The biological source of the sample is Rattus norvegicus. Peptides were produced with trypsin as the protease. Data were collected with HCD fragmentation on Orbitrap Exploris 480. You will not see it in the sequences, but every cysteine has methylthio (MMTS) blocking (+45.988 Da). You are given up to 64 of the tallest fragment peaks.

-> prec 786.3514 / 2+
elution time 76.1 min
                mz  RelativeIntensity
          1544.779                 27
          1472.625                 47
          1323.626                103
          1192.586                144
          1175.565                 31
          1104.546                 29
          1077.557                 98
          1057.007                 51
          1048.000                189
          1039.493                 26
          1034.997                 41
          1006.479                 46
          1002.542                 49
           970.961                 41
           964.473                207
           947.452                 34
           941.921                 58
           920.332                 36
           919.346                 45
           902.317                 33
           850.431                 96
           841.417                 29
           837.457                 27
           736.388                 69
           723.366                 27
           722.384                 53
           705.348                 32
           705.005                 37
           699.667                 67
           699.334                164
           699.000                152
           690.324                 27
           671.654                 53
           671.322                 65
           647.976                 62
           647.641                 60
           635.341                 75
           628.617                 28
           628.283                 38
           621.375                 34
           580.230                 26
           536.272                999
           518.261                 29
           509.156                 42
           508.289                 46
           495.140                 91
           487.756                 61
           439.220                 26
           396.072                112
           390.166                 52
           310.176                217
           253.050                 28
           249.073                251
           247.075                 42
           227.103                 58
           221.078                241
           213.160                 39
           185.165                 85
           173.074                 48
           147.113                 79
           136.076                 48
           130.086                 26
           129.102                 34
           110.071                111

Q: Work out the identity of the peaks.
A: 129.102 y1-H2O+ | 130.086 y1-NH3+ | 136.076 immonium Y | 147.113 y1+ | 221.078 a2+ | 227.103 int(PE) | 247.075 int(MD) | 249.073 b2+ | 310.176 y2+ | 390.166 int(PEY) | 396.072 int(CMD) | 439.220 y3+ | 495.140 b4+ | 509.156 int(CMDL) | 518.261 y4-H2O+ | 536.272 y4+ | 635.341 y5+ | 736.388 y6+ | 850.431 y7+ | 919.346 b8-H2O+ | 920.332 b8-NH3+ | 947.452 y8-NH3+ | 964.473 y8+ | 1077.557 y9+ | 1175.565 y10-NH3+ | 1192.586 y10+ | 1323.626 y11+ | 1472.625 y12+

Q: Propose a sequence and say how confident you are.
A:
#1 VCMDLNNTVPEYK (0.99)

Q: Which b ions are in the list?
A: b2 and b4.

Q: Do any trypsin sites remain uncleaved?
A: There are none.

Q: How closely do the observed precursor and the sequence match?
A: The theoretical m/z is 786.3488, which gives an error of +3.4 ppm.